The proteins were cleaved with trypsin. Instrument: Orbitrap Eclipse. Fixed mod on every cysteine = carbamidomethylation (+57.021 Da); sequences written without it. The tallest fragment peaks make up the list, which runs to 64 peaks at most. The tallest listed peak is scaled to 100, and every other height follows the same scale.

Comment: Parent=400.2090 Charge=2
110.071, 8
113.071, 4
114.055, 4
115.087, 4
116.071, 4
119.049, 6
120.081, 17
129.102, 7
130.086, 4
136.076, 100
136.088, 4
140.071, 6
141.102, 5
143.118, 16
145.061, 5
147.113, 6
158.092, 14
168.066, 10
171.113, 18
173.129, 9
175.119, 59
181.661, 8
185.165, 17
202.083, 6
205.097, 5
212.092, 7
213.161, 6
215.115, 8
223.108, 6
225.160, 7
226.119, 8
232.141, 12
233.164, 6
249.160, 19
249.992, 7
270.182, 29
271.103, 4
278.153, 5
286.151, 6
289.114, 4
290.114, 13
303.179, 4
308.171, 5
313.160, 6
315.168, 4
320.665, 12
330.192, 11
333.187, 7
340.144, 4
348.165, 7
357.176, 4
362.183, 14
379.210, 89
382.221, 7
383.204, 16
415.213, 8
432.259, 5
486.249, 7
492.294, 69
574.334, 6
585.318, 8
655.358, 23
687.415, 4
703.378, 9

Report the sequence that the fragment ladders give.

The neutral mass of the precursor (m/z 400.2090, 2+) is 798.403 Da.

The y-ion series, read from the C-terminus, with a start of 19.018 (water plus a proton):
y1 175.119: +156.101 = R
y2 232.141: +57.022 = G
y3 379.210: +147.069 = F
y4 492.294: +113.084 = L/I
y5 655.358: +163.064 = Y
Final y -> MH+: 144.05 = a gap that fits G + S (order open)

So far the sequence reads {144.05}YLFGR, with masses in place of the unread parts. Mass does not tell L from I, so L stands for either.

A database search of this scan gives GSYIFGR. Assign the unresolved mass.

GS accounts for the 144.05 gap (calc. 144.053).
The peptide's calculated mass is 798.402 Da.

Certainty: secure
Interpreted peaks:
* 120.081 = imm(F)
* 136.076 = imm(Y)
* 145.061 = b2
* 158.092 = y1-NH3
* 175.119 = y1
* 205.097 = internal FG
* 215.115 = y2-NH3
* 232.141 = y2
* 290.114 = b3-H2O
* 362.183 = y3-NH3
* 379.210 = y3
* 492.294 = y4
* 655.358 = y5